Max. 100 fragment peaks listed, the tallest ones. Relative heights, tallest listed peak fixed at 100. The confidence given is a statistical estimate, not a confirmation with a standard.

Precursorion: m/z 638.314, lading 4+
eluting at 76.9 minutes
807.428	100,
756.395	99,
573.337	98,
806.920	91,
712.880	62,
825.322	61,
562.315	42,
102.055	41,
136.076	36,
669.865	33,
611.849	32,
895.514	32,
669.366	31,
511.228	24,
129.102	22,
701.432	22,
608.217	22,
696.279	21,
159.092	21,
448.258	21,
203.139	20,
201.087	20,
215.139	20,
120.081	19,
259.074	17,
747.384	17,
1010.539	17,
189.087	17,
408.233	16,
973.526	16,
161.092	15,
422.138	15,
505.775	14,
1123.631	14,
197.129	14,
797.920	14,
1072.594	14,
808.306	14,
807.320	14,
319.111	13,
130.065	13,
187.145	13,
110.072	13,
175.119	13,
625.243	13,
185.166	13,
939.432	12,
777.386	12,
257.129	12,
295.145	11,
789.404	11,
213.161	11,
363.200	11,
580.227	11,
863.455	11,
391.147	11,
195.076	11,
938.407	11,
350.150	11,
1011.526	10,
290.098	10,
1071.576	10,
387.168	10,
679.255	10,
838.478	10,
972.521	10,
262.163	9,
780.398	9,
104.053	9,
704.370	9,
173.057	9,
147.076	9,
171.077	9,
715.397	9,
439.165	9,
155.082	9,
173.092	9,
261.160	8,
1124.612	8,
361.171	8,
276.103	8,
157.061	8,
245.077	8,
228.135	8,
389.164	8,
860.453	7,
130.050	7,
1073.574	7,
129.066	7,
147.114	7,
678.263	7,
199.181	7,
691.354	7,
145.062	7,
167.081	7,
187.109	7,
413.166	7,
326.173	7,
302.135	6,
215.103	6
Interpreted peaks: imm. E at 102.06, imm. M at 104.05, imm. H at 110.07, imm. Y at 136.08, int(DG-CO) at 145.06, imm. W at 159.09, int(TS-CO) at 161.09, int(TS-H2O) at 171.08, int(DG) at 173.06, int(AE-CO) at 173.09, y(1) at 175.12, int(VL-CO) at 185.17, int(DV-CO) at 187.11, int(IT-CO) at 187.15, int(TS) at 189.09, int(IT-H2O) at 197.13, int(AE) at 201.09, int(VL) at 213.16, int(DV) at 215.10, int(IT) at 215.14, b(2)-NH3 at 259.07, b(2) at 276.10, int(SSD) at 290.10, int(SDV) at 302.14, int(YW) at 350.15, y(3) at 363.20, int(WAE) at 387.17, int(TSSD) at 391.15, y(11)^3 at 408.23, b(3)-NH3 at 422.14, b(3) at 439.17, y(8)^2 at 448.26, y(9)^2 at 505.78, y(10)^2 at 562.32, y(5) at 573.34, b(4)-NH3 at 608.22, y(11)^2 at 611.85, b(4) at 625.24, y(12)^2 at 669.37, y(12)^2+i at 669.87, b(5)-H2O at 678.26, b(5)-NH3 at 679.26, b(5) at 696.28, y(6) at 701.43, y(13)-NH3^2 at 704.37, y(13)^2 at 712.88, y(14)-H2O^2 at 747.38, y(14)^2 at 756.40, y(15)-H2O^2 at 797.92, y(15)^2 at 806.92, b(6)-H2O at 807.32, y(15)^2+i at 807.43, b(6)-NH3 at 808.31, b(6) at 825.32, y(7) at 838.48, y(16)^2 at 863.46, y(8) at 895.51, b(7) at 938.41, y(9) at 1010.54, y(10) at 1123.63
Peptide call: QM[Oxidation]YWAEITSSDVLDGHKPITSR (0.99)
Molecular formula: C111H172N30O37S
Monoisotopic mass: 2549.2220 Da
Share of listed intensity explained: 76%
Bond coverage: 18 of 21
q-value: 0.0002
Measured neutral mass: 2549.227 Da

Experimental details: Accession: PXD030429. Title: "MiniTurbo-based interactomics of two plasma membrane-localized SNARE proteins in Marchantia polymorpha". The origin of the sample is Marchantia polymorpha. Cleavage enzyme: trypsin. Which instrument and fragmentation? Q Exactive and HCD.